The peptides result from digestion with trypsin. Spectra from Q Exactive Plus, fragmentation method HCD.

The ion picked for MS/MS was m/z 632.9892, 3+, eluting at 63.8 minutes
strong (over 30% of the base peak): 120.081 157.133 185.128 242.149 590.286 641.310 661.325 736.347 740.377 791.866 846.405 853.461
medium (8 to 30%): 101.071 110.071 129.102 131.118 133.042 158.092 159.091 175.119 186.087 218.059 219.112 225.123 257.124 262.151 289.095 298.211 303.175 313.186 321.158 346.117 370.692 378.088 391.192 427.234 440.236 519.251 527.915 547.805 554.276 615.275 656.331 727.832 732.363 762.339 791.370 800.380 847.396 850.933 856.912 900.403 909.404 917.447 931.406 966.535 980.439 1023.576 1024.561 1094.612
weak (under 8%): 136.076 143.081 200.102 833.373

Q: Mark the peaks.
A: 175.119 = y1, 303.175 = y3, 440.236 = y4, 554.276 = y5, 641.310 = y6, 321.158 = y6^2+, 740.377 = y7, 370.692 = y7^2+, 853.461 = y8, 427.234 = y8^2+, 966.535 = y9, 1023.576 = y10, 1094.612 = y11, 547.805 = y11^2+, 656.331 = y13^2+, 736.347 = y14^2+, 800.380 = y15^2+, 856.912 = y16^2+, 185.128 = b2, 298.211 = b3, 931.406 = b9, 158.092 = y1-NH3, 727.832 = y14-NH3^2+, 791.370 = y15-H2O^2+, 791.866 = y15-NH3^2+, 157.133 = a2, 218.059 = int. C[Carbamidomethyl]G, 242.149 = int. IQ, 289.095 = int. QC[Carbamidomethyl], 313.186 = int. AIQ, 346.117 = int. QC[Carbamidomethyl]G, 378.088 = int. C[Carbamidomethyl]GC[Carbamidomethyl], 101.071 = imm(Q), 110.071 = imm(H), 133.042 = imm(C(cam))

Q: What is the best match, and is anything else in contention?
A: LAIQC[Carbamidomethyl]GC[Carbamidomethyl]AGIIVSNHGAR
P(correct): 0.99
Apparently also in the isolation window: GNKDEAFFAANAAAQESR [z=3] - 262.151 = y2, 391.192 = y3, 519.251 = y4, 590.286 = y5, 615.275 = b6, 661.325 = y6, 732.363 = y7, 762.339 = b7, 846.405 = y8, 909.404 = b8, 917.447 = y9, 980.439 = b9